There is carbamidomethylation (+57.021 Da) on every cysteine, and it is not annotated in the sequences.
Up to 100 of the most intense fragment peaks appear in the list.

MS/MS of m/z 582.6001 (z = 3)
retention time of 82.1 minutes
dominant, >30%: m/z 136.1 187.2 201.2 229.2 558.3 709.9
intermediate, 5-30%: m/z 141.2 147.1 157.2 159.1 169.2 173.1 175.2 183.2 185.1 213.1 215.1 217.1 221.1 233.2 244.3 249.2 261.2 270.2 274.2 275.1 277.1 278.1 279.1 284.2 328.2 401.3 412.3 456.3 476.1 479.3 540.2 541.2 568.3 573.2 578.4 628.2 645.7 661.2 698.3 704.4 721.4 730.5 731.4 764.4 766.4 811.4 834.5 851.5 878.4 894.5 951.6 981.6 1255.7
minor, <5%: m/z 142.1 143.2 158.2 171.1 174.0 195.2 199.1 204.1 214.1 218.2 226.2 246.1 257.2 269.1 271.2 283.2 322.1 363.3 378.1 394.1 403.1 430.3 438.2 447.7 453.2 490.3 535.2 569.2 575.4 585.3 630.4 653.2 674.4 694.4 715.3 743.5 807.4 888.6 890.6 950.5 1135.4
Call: DLVPDMSHFYEQHK, confident, 99%
Chemical formula: C78H112N20O24S
Theoretical neutral mass: 1744.7879 Da
Error: -5.4 ppm
Share of listed intensity explained: 26%
From protein: Succinate dehydrogenase [ubiquinone] iron-sulfur subunit, mitochondrial (AB1Y20_019508, A0AB34JW22)
Position in protein: 130-143
Precursor neutral mass: 1744.778 Da
Matched peaks: 147.1 = y1 | 284.2 = y2 | 412.3 = y3 | 704.4 = y5 | 851.5 = y6 | 709.9 = y11²⁺ | 229.2 = b2 | 328.2 = b3 | 540.2 = b5 | 834.5 = y6-NH3 | 201.2 = a2 | 136.1 = immonium Y

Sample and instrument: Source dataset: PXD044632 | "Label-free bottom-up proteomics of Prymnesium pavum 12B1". Sampled organism(s): Prymnesium parvum. Sample details: strain: 12B1; material: lyophilized cell pellet; extract: tryptic peptides (urea/SDS lysate). Digestion: trypsin. The instrument was Orbitrap Fusion, and the fragmentation method was HCD. Fragment tolerance: 0.5 m/z.